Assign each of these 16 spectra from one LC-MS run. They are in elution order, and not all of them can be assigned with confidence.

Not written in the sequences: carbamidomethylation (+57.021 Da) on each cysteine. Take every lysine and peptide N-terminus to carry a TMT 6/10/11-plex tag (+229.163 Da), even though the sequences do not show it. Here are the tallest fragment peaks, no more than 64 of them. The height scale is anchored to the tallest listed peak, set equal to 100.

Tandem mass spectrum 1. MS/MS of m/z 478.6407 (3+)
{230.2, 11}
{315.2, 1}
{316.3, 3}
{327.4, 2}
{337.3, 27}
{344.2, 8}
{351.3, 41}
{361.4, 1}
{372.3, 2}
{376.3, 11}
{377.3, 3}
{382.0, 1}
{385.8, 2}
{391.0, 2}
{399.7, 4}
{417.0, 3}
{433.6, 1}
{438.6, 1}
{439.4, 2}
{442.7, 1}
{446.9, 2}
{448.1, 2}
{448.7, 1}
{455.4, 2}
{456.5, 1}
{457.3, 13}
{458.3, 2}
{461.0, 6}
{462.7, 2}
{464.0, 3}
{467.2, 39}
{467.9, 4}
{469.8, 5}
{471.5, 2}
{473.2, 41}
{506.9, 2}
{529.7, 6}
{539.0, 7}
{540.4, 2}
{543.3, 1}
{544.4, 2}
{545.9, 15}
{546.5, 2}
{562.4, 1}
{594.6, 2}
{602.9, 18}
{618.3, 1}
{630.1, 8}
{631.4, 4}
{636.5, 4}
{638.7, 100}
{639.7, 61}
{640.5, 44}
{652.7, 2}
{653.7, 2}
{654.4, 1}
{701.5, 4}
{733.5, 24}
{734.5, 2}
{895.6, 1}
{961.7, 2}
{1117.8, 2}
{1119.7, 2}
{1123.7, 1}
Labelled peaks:
* 376.3 = y1+
* 733.5 = y2+
* 467.2 = y4++
* 539.0 = y6++
* 630.1 = b4+
* 701.5 = b5+
* 351.3 = b5++
* 377.3 = y1+ 13C
* 734.5 = y2+ 13C
Candidate: QGSQAKK (low)
Precursor neutral mass: 1432.900 Da

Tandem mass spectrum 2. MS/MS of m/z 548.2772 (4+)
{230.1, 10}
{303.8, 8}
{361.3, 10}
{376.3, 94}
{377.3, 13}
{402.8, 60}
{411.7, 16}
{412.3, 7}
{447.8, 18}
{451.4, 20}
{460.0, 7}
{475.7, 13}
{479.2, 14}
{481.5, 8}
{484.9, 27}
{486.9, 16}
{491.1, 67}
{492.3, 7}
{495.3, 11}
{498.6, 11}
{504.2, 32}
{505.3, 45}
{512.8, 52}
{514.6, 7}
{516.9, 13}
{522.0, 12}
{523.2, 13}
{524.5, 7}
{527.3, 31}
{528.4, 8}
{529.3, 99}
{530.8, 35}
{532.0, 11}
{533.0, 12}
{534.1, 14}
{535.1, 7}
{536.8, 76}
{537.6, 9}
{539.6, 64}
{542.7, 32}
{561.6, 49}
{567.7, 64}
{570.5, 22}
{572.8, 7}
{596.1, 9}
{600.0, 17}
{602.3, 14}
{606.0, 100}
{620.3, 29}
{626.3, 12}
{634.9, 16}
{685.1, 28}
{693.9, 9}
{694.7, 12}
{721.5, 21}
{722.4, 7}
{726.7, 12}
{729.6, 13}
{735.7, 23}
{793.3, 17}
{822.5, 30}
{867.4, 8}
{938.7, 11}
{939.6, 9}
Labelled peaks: no ion series assigned
Candidate: unassigned
Precursor neutral mass: 2189.080 Da

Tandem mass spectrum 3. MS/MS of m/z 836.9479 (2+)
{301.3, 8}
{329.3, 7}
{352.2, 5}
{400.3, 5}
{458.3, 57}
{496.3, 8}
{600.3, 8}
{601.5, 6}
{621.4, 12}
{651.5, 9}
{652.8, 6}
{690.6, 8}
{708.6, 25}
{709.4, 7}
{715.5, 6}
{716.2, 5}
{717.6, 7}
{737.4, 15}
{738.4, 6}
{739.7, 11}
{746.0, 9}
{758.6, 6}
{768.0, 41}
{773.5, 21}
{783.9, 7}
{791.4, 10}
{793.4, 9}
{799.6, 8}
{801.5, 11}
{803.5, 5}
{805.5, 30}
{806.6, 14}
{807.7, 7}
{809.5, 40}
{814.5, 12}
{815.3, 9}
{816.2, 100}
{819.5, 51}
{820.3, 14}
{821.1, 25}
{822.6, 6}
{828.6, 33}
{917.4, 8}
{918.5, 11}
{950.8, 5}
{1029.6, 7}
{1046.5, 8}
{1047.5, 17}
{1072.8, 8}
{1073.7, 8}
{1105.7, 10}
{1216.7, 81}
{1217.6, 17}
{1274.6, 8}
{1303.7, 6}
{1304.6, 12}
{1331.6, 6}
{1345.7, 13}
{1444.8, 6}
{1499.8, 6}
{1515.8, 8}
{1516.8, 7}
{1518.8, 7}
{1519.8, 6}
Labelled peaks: no ion series assigned
Candidate: unassigned
Precursor neutral mass: 1671.881 Da

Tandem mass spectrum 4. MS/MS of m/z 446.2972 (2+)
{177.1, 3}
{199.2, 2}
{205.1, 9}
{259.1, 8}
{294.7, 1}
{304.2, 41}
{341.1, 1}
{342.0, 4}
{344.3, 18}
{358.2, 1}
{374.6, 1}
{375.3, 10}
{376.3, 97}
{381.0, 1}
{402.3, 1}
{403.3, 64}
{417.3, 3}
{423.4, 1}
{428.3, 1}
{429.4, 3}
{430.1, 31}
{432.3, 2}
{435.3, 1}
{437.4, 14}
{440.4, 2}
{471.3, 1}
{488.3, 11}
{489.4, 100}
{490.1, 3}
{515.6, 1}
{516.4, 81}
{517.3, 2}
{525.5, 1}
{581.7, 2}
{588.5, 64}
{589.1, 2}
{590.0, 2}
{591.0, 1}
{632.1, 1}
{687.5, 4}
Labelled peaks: no ion series assigned
Candidate: none found
Precursor neutral mass: 890.580 Da

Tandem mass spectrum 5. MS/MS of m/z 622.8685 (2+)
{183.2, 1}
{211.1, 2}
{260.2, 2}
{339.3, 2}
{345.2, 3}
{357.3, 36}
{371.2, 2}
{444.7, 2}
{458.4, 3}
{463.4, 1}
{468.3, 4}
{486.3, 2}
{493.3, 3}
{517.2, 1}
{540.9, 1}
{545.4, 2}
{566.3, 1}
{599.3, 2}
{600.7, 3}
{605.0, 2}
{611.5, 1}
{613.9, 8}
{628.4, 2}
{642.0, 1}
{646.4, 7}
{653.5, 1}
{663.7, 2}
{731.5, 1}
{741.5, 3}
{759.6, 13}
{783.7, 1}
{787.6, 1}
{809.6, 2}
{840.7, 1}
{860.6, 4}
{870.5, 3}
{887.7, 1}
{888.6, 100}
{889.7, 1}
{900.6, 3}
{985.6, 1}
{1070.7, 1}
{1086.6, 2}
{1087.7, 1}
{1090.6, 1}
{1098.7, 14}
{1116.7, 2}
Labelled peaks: no ion series assigned
Candidate: no peptide assigned
Precursor neutral mass: 1243.722 Da

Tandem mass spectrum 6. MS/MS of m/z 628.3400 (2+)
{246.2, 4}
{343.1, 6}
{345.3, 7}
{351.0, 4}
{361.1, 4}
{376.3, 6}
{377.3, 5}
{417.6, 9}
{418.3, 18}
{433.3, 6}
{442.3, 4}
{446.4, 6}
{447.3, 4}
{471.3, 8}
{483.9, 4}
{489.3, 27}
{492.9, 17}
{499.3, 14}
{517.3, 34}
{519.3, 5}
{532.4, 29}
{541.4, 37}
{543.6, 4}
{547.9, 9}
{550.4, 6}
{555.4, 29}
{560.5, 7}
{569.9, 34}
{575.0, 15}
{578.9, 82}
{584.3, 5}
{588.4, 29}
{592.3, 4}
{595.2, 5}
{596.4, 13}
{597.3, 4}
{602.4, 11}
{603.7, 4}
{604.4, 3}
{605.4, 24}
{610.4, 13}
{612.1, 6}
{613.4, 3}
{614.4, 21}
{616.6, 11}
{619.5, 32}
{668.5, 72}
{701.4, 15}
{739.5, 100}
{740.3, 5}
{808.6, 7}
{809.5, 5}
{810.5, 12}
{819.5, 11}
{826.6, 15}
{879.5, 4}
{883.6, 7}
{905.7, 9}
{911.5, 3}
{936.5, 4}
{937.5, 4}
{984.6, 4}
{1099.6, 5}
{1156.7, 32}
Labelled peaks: no ion series assigned
Candidate: unknown
Precursor neutral mass: 1254.665 Da

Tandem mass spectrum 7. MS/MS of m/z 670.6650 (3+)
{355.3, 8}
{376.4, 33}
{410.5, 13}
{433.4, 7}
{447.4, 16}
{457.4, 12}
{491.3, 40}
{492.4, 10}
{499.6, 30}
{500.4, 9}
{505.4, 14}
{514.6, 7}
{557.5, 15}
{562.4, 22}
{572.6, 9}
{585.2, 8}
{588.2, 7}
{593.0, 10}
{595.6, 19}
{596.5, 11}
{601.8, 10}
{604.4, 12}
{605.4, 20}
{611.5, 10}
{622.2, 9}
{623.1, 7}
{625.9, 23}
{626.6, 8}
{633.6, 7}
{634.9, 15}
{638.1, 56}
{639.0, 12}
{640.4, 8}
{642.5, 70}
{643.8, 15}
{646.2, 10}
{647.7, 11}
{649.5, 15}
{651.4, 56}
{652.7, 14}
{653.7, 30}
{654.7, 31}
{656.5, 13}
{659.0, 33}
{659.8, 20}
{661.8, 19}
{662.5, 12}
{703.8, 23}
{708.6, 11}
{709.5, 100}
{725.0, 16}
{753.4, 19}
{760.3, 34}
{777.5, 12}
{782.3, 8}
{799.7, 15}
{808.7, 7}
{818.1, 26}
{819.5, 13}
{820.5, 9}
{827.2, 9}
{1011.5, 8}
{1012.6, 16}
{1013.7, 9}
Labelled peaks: no ion series assigned
Candidate: unassigned
Precursor neutral mass: 2008.973 Da

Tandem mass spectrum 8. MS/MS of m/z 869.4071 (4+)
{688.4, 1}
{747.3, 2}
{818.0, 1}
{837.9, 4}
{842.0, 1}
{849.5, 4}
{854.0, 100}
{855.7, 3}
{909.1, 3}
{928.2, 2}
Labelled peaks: no ion series assigned
Candidate: no peptide assigned
Precursor neutral mass: 3473.599 Da

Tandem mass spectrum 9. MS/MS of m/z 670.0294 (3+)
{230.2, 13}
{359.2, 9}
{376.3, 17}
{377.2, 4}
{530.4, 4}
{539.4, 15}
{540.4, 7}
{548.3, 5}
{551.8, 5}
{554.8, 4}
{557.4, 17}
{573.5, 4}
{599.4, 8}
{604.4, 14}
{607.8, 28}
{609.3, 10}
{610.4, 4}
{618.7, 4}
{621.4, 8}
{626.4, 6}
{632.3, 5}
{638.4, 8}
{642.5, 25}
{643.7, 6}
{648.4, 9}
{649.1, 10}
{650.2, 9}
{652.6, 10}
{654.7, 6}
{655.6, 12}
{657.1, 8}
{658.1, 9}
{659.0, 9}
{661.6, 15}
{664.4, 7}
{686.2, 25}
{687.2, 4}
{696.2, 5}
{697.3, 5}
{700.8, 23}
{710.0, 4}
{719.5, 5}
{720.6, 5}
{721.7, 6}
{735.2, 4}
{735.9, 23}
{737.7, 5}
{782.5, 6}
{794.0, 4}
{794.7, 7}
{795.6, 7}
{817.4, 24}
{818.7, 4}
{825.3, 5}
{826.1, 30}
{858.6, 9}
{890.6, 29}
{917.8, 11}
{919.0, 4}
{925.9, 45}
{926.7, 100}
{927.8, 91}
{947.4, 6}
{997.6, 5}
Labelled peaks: no ion series assigned
Candidate: no peptide assigned
Precursor neutral mass: 2007.066 Da

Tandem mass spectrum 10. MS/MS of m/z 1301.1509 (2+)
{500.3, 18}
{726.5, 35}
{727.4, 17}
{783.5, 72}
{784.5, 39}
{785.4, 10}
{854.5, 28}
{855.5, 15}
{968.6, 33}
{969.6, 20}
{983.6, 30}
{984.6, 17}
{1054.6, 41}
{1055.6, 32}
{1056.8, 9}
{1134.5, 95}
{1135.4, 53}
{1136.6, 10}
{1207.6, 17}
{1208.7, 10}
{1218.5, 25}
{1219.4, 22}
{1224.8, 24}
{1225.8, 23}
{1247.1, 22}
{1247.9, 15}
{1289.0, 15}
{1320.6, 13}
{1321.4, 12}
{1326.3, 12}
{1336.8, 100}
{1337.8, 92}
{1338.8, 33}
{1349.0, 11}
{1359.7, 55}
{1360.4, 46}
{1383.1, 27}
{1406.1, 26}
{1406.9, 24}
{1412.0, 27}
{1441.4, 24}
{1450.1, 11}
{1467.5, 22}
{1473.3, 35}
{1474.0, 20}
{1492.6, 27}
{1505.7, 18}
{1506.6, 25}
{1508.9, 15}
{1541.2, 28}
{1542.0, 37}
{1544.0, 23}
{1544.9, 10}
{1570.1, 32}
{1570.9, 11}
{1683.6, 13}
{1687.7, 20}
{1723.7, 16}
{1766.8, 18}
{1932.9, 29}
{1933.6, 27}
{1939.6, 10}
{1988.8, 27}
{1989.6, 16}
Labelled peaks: no ion series assigned
Candidate: no peptide assigned
Precursor neutral mass: 2600.287 Da

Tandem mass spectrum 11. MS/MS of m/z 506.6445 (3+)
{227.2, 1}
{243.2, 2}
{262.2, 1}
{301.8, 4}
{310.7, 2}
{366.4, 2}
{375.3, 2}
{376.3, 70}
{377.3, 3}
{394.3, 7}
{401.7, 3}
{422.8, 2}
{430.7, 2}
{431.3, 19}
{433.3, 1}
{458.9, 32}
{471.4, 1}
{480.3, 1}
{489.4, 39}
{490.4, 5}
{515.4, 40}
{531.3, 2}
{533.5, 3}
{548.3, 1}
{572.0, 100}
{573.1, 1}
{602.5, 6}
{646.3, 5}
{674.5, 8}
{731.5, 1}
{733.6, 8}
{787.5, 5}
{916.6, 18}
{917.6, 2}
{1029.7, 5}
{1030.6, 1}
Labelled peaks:
* 376.3 = y1+
* 489.4 = y2+
* 602.5 = y3+
* 301.8 = y3++
* 731.5 = y4+
* 422.8 = y5++
* 674.5 = b4+
* 787.5 = b5+
* 394.3 = b5++
* 916.6 = b6+
* 458.9 = b6++
* 1029.7 = b7+
* 515.4 = b7++
* 572.0 = b8++
* 377.3 = y1+ 13C
* 490.4 = y2+ 13C
* 917.6 = b6+ 13C
* 1030.6 = b7+ 13C
Candidate: SDLEIELLK (high)
Formula: C63[13C]8H122N12[15N]2O21
Explained intensity: 86%
Bond coverage: 5 of 8
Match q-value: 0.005
Source protein: Protein FAM107B (FAM107B, Q9H098)
Taxon: Homo sapiens
Precursor neutral mass: 1516.912 Da

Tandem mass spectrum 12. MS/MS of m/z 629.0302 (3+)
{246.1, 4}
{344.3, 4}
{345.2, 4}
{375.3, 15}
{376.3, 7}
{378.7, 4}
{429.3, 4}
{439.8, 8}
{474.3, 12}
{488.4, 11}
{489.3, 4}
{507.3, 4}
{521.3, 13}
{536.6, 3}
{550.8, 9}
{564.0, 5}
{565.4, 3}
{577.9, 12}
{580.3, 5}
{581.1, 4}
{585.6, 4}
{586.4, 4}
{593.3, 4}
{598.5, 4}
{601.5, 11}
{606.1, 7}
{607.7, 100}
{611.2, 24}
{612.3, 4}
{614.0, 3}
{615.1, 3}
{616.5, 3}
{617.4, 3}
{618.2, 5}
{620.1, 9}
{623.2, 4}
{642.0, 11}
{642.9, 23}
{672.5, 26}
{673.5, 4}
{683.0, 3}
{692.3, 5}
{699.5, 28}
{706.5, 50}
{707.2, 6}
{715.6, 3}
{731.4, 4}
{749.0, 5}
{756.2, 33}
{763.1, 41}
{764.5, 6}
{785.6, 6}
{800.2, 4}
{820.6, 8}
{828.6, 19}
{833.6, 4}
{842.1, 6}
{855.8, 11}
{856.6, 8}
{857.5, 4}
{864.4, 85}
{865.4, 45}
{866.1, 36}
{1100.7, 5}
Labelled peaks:
* 474.3 = y3+
* 731.4 = y5+
* 683.0 = y8++
* 764.5 = y9++
* 800.2 = y10++
* 577.9 = b6++
* 642.0 = b7++
* 706.5 = b8++
* 763.1 = b9++
* 855.8 = b10++
* 521.3 = b3+ or b5++
Candidate: GAYKYIQELWR (high)
Formula: C84[13C]8H139N19[15N]2O21
Explained intensity: 20%
Bond coverage: 8 of 10
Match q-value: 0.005
Source protein: Large ribosomal subunit protein eL15 (RPL15, P61313)
Taxon: Homo sapiens
Precursor neutral mass: 1884.069 Da

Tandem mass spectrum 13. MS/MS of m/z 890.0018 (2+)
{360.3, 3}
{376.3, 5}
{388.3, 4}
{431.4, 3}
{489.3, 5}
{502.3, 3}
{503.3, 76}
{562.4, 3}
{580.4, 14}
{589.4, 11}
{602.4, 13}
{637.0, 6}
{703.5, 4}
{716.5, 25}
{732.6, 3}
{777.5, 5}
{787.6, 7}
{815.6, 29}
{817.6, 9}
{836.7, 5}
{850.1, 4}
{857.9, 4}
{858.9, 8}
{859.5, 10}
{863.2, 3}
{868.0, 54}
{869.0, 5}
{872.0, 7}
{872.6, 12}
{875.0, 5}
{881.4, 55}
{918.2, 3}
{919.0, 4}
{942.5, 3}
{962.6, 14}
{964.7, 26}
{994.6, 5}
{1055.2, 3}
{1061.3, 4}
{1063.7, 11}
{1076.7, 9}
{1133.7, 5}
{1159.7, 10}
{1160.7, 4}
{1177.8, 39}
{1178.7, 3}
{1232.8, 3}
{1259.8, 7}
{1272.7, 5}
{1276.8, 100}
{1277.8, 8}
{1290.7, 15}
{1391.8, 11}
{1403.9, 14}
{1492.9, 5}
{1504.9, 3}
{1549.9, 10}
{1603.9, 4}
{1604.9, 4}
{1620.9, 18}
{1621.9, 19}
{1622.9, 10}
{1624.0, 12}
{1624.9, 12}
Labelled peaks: no ion series assigned
Candidate: unassigned
Precursor neutral mass: 1777.989 Da

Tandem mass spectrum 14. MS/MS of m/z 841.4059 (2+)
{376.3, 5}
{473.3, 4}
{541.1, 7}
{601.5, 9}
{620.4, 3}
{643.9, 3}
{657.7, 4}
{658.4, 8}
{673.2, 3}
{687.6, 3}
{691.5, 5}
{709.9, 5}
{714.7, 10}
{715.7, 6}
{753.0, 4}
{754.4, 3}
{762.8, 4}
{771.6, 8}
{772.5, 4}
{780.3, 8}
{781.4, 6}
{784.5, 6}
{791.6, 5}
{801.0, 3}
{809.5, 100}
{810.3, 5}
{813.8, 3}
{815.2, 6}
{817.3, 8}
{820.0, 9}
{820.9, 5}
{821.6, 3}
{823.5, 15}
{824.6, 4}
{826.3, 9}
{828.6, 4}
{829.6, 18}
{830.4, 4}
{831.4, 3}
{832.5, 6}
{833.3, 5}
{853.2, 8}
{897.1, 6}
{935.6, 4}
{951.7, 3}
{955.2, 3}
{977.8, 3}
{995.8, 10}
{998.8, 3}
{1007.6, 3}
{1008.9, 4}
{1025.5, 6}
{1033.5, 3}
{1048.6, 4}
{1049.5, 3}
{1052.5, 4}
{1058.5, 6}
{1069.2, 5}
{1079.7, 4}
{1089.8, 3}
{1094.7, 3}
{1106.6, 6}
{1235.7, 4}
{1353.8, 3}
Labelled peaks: no ion series assigned
Candidate: no reliable match
Precursor neutral mass: 1680.797 Da

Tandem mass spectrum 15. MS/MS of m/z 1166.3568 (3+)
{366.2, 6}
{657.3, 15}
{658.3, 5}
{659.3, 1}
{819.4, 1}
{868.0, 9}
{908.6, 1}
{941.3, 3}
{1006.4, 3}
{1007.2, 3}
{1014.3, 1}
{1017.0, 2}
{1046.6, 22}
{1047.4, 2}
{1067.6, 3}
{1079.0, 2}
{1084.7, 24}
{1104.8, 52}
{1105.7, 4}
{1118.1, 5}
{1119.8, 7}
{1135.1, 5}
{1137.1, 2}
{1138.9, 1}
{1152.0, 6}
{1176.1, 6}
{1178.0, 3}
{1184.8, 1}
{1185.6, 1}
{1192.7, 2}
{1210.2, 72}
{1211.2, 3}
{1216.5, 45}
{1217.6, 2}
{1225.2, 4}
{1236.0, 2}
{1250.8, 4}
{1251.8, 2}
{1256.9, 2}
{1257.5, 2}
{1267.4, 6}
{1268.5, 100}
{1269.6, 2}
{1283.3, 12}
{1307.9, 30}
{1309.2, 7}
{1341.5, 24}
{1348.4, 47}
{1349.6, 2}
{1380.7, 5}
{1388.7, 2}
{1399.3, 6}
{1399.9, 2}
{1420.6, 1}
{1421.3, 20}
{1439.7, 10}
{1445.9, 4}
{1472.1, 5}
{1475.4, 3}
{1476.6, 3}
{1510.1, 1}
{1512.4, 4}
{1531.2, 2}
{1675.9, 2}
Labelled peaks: no ion series assigned
Candidate: no reliable match
Precursor neutral mass: 3496.049 Da

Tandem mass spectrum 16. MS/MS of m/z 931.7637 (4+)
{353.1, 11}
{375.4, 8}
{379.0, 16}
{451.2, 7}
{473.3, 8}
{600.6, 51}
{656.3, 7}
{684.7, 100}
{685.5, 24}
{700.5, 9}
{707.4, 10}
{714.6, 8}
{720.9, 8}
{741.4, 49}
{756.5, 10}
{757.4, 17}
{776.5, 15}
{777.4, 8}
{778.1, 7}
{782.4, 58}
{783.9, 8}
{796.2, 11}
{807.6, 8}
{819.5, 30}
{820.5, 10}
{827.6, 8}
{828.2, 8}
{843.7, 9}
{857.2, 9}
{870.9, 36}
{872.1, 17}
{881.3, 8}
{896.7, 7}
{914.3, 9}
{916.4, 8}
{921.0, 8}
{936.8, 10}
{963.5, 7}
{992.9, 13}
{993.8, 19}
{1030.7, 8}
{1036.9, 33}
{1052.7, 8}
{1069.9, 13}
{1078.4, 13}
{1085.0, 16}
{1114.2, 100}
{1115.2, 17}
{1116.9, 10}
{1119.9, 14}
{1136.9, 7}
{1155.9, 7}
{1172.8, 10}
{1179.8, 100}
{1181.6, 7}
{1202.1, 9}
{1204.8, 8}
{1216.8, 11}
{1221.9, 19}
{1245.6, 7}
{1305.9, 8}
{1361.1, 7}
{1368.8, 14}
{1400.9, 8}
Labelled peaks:
* 473.3 = y2+
* 756.5 = y5+
* 379.0 = y5++
* 916.4 = y6+
* 600.6 = y9++
* 684.7 = y11++
* 741.4 = y12++
* 776.5 = y13++
* 870.9 = y15++
* 896.7 = b7+
* 1172.8 = b9+
* 807.6 = b13++
* 936.8 = b15++
* 992.9 = b16++
* 1036.9 = b17++
* 1361.1 = b24++
* 1181.6 = y9-H2O+
Candidate: AAQVALLYLQELAEELSTALPAPVSCPEGPK (high)
Formula: C162[13C]8H277N37[15N]2O51S
Explained intensity: 34%
Bond coverage: 14 of 30
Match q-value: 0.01
Source protein: General transcription factor 3C polypeptide 2 (GTF3C2, Q8WUA4)
Taxon: Homo sapiens
Precursor neutral mass: 3723.026 Da

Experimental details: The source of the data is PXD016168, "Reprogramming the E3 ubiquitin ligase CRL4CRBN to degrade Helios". Organism of origin: Homo sapiens. The study develops small-molecule molecular glues that reprogram the CRL4-CRBN E3 ligase to degrade the Treg transcription factor Helios. Global proteomics in Jurkat cells treated with DMSO (triplicate) or 1 µM of compound ALV1 or ALV2 for 4 hours assesses degradation selectivity, with all conditions multiplexed in one TMT 11-plex pool analysed as 24 fractions. Recorded for this sample: run type: fraction series; strain: Jurkat; material: cells; health: T-cell acute lymphoblastic leukemia cell line; time: 4 hours; tmt channels: vehicle (DMSO) x3, ALV1 1 µM, ALV2 1 µM; fraction: 14. Cleavage enzyme: trypsin. Mass spectrometer Orbitrap Fusion Lumos, fragmentation CID. The fragment scans are low resolution (about ±0.5 m/z).